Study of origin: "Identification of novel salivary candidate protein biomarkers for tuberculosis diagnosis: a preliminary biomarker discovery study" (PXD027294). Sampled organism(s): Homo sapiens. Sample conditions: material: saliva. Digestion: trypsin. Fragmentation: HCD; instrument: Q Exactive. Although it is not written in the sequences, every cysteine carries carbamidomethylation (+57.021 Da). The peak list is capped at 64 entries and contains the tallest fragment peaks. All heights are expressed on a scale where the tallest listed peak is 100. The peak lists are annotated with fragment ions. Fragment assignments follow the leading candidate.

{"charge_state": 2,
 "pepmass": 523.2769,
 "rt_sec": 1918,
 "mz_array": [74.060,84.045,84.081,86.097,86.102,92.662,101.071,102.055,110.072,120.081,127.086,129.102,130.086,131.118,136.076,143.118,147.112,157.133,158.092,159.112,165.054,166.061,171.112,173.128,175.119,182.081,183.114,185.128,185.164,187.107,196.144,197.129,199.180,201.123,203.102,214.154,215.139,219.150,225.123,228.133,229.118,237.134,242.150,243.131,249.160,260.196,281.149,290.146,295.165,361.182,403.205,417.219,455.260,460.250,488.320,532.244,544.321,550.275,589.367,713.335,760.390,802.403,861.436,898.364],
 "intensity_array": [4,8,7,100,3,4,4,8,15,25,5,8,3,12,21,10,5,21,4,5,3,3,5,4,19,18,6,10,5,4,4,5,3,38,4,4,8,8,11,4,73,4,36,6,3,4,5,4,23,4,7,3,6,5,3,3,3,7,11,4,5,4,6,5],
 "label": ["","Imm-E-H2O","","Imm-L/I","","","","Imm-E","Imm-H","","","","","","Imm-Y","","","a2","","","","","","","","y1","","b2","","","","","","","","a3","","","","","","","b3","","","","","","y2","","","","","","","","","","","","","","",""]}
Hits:
1. AIGSREHIY (85%)
2. another sequence or form (15%)
Monoisotopic mass: 1044.5352 Da | Precursor error: +3.8 ppm | Matched intensity: 39% | Cleavages seen: 4 of 8 | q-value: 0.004 | Protein: Hydrocephalus-inducing protein homolog (HYDIN, Q4G0P3)